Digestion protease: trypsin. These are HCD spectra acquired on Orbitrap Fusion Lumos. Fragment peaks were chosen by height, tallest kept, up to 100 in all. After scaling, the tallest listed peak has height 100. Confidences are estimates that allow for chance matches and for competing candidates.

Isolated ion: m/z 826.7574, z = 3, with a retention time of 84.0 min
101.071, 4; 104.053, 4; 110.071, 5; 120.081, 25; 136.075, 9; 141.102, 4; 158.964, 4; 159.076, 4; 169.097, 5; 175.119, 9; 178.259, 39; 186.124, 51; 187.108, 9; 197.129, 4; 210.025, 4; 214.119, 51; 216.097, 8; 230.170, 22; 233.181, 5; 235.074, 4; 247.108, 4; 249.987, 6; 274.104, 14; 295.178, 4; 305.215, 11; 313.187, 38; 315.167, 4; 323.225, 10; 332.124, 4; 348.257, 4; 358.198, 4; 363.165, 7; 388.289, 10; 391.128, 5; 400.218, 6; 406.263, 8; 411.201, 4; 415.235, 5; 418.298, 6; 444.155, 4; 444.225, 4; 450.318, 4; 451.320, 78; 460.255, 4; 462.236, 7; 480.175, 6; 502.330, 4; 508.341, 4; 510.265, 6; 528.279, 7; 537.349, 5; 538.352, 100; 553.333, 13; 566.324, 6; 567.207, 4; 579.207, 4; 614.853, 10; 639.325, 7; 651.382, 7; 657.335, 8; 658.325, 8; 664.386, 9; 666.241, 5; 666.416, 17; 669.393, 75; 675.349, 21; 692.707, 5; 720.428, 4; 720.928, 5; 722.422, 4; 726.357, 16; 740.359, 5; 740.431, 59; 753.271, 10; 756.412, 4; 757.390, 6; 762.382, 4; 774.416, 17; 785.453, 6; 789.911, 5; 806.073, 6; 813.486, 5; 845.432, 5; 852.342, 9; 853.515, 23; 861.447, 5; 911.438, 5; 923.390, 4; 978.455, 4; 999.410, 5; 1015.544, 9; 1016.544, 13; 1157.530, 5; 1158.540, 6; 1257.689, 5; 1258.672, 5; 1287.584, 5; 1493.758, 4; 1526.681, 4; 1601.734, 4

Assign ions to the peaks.
y1 +K(+304.21) 451.320 | y2 +S 538.352 | y3 +M 669.393 | y4 +A 740.431 | y5 +L 853.515 | b2 +NV 214.119 | b3 +V 313.187 | b4 +S 400.218 | b5 +Q 528.279 | b6 +F 675.349 | b7 +V 774.416 | b8 +S 861.447 | b15 1526.681 | y3-18 651.382 | y4-18 722.422 | b3-18 295.178 | b5-18 510.265 | b6-18 657.335 | b6-17 658.325 | b7-18 756.412 | b7-17 757.390 | a2 186.124 | int(SA) 159.076 | int(VS-18) 169.097 | int(VS) 187.108 | int(SQ) 216.097 | int(SM(+15.99)) 235.074 | int(SAD) 274.104 | int(VSQ) 315.167 | int(SQF) 363.165 | int(VLAM) 415.235 | int(VSQF) 462.236 | imm(Q) 101.071 | imm(M) 104.053 | imm(F) 120.081 | tag ion 305.215

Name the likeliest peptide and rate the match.
NVVSQFVSSM(+15.99)SASADVLAMSK(+304.21) (99%)